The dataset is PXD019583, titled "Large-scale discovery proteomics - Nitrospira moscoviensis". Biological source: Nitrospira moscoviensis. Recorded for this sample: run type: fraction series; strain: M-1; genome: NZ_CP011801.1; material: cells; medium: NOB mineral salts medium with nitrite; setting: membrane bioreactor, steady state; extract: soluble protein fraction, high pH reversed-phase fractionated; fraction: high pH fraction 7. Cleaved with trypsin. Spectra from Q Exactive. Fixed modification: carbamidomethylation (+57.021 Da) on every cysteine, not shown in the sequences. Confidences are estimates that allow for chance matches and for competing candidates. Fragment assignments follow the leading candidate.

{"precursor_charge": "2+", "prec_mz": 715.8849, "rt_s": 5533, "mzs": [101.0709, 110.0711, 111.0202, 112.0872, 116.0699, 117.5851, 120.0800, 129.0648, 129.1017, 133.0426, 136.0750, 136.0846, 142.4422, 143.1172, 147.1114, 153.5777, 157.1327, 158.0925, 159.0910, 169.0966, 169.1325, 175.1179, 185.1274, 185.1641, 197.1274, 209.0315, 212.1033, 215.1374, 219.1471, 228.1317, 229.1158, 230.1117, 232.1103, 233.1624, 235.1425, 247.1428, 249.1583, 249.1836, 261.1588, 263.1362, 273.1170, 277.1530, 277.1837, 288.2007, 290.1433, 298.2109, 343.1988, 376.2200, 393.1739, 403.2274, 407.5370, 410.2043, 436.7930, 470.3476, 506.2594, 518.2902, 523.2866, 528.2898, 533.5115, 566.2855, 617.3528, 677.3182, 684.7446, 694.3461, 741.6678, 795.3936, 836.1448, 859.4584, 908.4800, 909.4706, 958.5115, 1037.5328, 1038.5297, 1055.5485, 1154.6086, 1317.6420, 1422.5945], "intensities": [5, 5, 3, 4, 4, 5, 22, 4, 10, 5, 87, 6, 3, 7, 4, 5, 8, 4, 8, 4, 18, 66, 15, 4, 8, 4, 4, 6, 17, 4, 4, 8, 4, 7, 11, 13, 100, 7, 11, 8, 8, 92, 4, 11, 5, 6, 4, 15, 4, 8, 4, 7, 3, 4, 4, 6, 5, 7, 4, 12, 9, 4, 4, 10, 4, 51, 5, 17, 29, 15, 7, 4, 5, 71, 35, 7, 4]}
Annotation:
ion	m/z
y1	175.1179
y2	290.1433
y3	403.2274
y4	566.2855
y5	694.3461
y6	795.3936
y7	908.4800
y8	1055.5485
y9	1154.6086
b2	277.1530
b3	376.2200
b4	523.2866
y1-NH3	158.0925
y2-NH3	273.1170
y5-NH3	677.3182
y8-H2O	1037.5328
a2	249.1583
internal-LT-H2O	197.1274
internal-TQ-H2O	212.1033
internal-LT	215.1374
internal-VF-CO	219.1471
internal-LD	229.1158
internal-TQ	230.1117
internal-FL-CO	233.1624
internal-YV-CO	235.1425
internal-VF	247.1428
internal-FL	261.1588
internal-YV	263.1362
internal-TQY	393.1739
internal-YVF	410.2043
internal-LTQY	506.2594
Imm-Q	101.0709
Imm-R-NH3	112.0872
Imm-F	120.0800
Imm-Y	136.0750
y8-H2O M+1	1038.5297
Peptide: LYVFLTQYLDR [0.99]
Protein match: Uncharacterized protein (NITMOv2_2063, A0A0K2GC07); Location: 18-28; Observed mass: 1429.755 Da